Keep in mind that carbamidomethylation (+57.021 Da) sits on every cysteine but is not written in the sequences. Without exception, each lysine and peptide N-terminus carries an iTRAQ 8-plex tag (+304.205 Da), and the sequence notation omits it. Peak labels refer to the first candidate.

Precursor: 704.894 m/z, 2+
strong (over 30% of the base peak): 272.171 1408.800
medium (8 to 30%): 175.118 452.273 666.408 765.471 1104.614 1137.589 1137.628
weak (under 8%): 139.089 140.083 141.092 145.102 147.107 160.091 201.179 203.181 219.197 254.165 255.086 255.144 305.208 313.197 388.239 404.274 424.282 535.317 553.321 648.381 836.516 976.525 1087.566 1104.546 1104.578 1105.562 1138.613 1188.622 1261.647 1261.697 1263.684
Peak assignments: 175.118 is y1 +R; 272.171 is y2 +P; 452.273 is b1 +F; 553.321 is b2 +T; 666.408 is b3 +L; 765.471 is b4 +V; 836.516 is b5 +A; 1137.628 is b7 +WD; 255.144 is y2-NH3; 535.317 is b2-H2O; 424.282 is a1; 305.208 is intact tag
Proposed sequence: FTLVAWDPR
Estimated probability: 99%
Close rivals: none
Intensity explained: 57%; Bond coverage: 7 of 8; Protein: Serine hydrolase BPHL (Bphl, Q8R164); Residues: 89-97; Species: Mus musculus

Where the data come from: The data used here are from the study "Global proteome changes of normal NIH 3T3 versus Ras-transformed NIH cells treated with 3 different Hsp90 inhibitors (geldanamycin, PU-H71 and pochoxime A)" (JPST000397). The sample analysed here came from Mus musculus. Sample conditions: material: cultured fibroblast cells; time: 24 h treatment; medium: DMEM with 10% fetal bovine serum; mixed in run: normal NIH-3T3 and Ras-transformed NIH-3T3 cells treated with vehicle (DMSO), geldanamycin, PU-H71 or pochoxime A. Digest: trypsin. MS/MS acquired on TripleTOF 5600.